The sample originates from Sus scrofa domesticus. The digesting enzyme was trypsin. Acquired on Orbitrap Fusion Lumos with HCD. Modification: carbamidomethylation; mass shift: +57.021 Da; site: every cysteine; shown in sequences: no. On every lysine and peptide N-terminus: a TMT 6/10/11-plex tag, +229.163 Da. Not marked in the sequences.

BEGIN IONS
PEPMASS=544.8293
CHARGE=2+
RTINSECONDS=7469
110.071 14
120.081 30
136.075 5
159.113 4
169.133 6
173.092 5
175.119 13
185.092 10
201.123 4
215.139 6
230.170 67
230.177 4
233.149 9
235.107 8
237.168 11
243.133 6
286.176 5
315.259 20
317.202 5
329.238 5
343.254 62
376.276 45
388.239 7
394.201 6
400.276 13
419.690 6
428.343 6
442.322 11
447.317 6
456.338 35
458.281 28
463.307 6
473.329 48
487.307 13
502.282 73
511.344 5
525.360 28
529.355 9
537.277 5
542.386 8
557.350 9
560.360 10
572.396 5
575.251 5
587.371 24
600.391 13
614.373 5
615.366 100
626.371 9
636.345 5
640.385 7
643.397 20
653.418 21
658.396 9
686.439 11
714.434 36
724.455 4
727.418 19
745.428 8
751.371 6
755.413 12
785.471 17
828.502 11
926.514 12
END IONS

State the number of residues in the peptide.
9 residues.

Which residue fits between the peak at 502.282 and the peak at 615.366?
They sit 113.084 apart, and that matches leucine or isoleucine (L/I) (residue mass 113.084).

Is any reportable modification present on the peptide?
No modification to report.

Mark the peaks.
y2 +TL = 233.149, y6 = 587.371, b1 +S = 317.202, b2 +A = 388.239, b3 +N = 502.282, b4 +L = 615.366, b5 +V = 714.434, b6 +A = 785.471, y2-H2O = 215.139, y3-H2O = 286.176, a5 = 686.439, whole tag = 230.170

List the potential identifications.
SANLVAATL, 99%

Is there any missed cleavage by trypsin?
It has none.

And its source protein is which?
Hexokinase-2 (HKDC1, A0A8D0YV73), residues 382 to 390 (other genes whose proteins hold it: 12).

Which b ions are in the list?
b1, b2, b3, b4, b5 and b6.

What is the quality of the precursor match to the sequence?
Error in ppm: 0.0 (calculated m/z 544.8293).